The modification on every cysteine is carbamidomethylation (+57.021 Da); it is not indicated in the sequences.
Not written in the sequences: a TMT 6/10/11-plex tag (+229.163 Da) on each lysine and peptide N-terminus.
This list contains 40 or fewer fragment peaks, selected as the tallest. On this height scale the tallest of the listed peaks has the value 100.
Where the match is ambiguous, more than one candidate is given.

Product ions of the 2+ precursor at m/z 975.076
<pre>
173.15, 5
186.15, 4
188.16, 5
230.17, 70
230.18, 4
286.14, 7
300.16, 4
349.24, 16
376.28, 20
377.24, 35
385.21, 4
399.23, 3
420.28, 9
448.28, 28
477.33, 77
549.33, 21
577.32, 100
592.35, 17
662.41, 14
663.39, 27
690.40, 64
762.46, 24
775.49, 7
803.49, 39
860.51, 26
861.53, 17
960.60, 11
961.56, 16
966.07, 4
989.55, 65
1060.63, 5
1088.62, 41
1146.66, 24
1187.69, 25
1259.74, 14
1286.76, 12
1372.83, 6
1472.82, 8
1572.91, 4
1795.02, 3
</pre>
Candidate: FAELLGEVVVADTK
Confidence in the match: 0.99
PTMs: only the fixed ones | Monoisotopic mass: 1948.1287 Da | Share of listed intensity explained: 98% | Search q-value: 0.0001 | From protein: Rubrerythrin (Dhaf_4567, B8FWS0) | Protein positions: 109-122 | Protein's organism: Desulfitobacterium hafniense | Observed mass: 1948.137 Da
Labelled peaks:
<pre>
173.15, 5 unassigned
186.15, 4 unassigned
188.16, 5 unassigned
230.17, 70 tag ion
230.18, 4 unassigned
286.14, 7 internal GEV
300.16, 4 internal LGE
349.24, 16 a_1
376.28, 20 y_1
377.24, 35 b_1
385.21, 4 internal GEVV
399.23, 3 internal LGEV
420.28, 9 a_2
448.28, 28 b_2
477.33, 77 y_2
549.33, 21 a_3
577.32, 100 b_3
592.35, 17 y_3
662.41, 14 a_4
663.39, 27 y_4
690.40, 64 b_4
762.46, 24 y_5
775.49, 7 a_5
803.49, 39 b_5
860.51, 26 b_6
861.53, 17 y_6
960.60, 11 y_7
961.56, 16 a_7
966.07, 4 p-H2O^2+
989.55, 65 b_7
1060.63, 5 a_8
1088.62, 41 b_8
1146.66, 24 y_9
1187.69, 25 b_9
1259.74, 14 y_10
1286.76, 12 b_10
1372.83, 6 y_11
1472.82, 8 b_12
1572.91, 4 y_13
1795.02, 3 unassigned
</pre>

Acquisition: Biological source: Desulfitobacterium hafniense DCB-2. The sample: strain: DCB-2; material: cells; extract: OFF-Gel peptide fraction; fraction: 01. Enzyme: trypsin. Tandem mass spectra were obtained on Orbitrap Fusion Lumos by means of HCD fragmentation.